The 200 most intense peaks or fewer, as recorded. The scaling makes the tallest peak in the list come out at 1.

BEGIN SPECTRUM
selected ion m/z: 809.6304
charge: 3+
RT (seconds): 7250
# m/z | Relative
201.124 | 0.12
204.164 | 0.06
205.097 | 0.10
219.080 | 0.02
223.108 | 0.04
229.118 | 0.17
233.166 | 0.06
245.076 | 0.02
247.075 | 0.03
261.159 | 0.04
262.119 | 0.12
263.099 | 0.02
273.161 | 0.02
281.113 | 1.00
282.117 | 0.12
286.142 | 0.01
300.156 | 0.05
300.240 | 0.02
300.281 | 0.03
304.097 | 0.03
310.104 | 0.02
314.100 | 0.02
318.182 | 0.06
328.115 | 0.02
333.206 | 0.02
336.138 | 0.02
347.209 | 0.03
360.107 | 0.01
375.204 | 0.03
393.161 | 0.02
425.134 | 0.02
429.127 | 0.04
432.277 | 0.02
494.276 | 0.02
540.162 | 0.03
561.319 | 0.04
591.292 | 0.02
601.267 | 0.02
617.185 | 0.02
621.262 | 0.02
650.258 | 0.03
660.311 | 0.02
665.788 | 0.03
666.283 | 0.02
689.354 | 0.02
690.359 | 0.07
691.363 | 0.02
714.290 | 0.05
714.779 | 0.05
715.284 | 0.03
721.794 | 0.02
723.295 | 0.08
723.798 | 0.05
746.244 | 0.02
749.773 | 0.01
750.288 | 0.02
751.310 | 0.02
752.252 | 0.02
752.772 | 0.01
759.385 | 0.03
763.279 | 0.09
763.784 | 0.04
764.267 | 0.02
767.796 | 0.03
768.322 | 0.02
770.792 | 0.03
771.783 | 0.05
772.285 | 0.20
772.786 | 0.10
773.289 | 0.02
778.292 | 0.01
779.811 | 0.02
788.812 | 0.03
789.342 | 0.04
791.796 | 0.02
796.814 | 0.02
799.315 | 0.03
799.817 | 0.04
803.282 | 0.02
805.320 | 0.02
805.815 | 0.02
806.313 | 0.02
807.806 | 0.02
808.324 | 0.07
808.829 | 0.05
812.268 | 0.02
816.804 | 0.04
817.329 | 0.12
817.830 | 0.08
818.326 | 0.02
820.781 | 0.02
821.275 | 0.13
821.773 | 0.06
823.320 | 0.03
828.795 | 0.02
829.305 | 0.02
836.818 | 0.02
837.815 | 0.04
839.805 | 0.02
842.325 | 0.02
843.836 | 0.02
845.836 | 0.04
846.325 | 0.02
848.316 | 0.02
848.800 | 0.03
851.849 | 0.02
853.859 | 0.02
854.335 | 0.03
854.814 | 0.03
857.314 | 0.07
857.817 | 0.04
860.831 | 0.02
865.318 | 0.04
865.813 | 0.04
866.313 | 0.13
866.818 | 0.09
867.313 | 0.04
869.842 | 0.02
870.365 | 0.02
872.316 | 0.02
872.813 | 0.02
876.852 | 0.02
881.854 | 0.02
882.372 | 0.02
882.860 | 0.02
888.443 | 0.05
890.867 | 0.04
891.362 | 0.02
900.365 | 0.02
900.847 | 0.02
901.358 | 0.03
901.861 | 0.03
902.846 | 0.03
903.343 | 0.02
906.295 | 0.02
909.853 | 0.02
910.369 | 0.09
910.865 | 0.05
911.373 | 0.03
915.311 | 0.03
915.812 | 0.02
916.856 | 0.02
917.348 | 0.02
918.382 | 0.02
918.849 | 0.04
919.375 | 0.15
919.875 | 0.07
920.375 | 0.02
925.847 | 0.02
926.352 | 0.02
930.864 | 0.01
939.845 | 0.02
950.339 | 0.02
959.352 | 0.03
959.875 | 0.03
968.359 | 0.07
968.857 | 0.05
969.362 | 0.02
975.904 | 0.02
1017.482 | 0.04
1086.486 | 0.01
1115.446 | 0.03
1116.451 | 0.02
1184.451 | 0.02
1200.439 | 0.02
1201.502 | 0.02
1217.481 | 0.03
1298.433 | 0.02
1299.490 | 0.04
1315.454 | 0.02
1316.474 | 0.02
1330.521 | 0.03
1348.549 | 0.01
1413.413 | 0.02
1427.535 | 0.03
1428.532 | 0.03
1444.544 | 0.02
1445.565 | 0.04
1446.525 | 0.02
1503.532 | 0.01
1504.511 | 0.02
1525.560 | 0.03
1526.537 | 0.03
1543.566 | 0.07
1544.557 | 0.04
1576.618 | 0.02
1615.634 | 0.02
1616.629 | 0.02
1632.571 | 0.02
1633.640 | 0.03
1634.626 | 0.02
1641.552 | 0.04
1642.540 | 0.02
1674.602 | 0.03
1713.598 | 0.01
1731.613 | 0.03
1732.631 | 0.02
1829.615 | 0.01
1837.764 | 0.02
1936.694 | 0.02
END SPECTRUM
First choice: VEAK(+4)EES(ph)EES(ph)DEDMGFGLFD
Probability: 99%
PTMs: a SILAC label on K4, phosphorylation on S7 and phosphorylation on S10 | Chemical formula: C95H137[2H]4N21O47P2S | Matched intensity: 47% | Backbone bonds with an ion: 9 of 19 | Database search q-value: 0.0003 | Residues the ladder does not order: V1-E2, S7-E9, S10-D13, M14-G15, F16-L18, F19-D20
Peak annotations: 201.124 [a(2)], 204.164 [internal AK(+4)], 205.097 [internal GF], 219.080 [internal DM-CO], 229.118 [b(2)], 233.166 [internal LF-CO], 245.076 [internal DE], 247.075 [internal DM], 261.159 [internal LF], 262.119 [internal GFG], 281.113 [y(2)], 282.117 [y(2) 13C], 300.156 [b(3)], 304.097 [internal DMG], 318.182 [internal FGL], 333.206 [internal EAK(+4)], 336.138 [internal MGF], 360.107 [internal DED], 375.204 [internal GFGL], 393.161 [internal MGFG], 432.277 [b(4)], 561.319 [b(5)], 690.359 [b(6)], 691.363 [b(6) 13C], 714.779 [b(12)-H3PO4(2+)], 715.284 [b(12)-H3PO4(2+) 13C], 759.385 [b(7)-H3PO4], 772.285 [b(13)-H3PO4(2+)], 772.786 [b(13)-H3PO4(2+) 13C], 773.289 [b(13)-H3PO4(2+) 13C2], 812.268 [b(13)-H2O(2+)], 821.275 [b(13)(2+)], 821.773 [b(13)(2+) 13C], 866.313 [b(15)-H3PO4(2+)], 866.818 [b(15)-H3PO4(2+) 13C], 867.313 [b(15)-H3PO4(2+) 13C2], 906.295 [b(15)-H2O(2+)], 915.311 [b(15)(2+)], 915.812 [b(15)(2+) 13C], 939.845 [b(16)-H3PO4(2+)], 968.359 [b(17)-H3PO4(2+)], 968.857 [b(17)-H3PO4(2+) 13C], 969.362 [b(17)-H3PO4(2+) 13C2], 1115.446 [b(9)], 1116.451 [b(9) 13C], 1299.490 [b(11)-H3PO4], 1428.532 [b(12)-H3PO4], 1543.566 [b(13)-H3PO4], 1544.557 [b(13)-H3PO4 13C], 1641.552 [b(13)], 1674.602 [b(14)-H3PO4], 1731.613 [b(15)-H3PO4], 1732.631 [b(15)-H3PO4 13C], 1829.615 [b(15)]

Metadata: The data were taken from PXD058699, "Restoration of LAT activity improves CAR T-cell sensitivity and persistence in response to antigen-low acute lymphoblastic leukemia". Sample source (organism): Homo sapiens. Conditions of this sample: strain: Jurkat (CD22BBz CAR clone) co-incubated with NALM6; material: cells; time: 15 min co-incubation; extract: phosphopeptides (TiO2 and Fe-NTA enrichment); fraction: high pH fraction 5. Cleaved with trypsin. MS instrument: Q Exactive HF-X | fragmentation: HCD.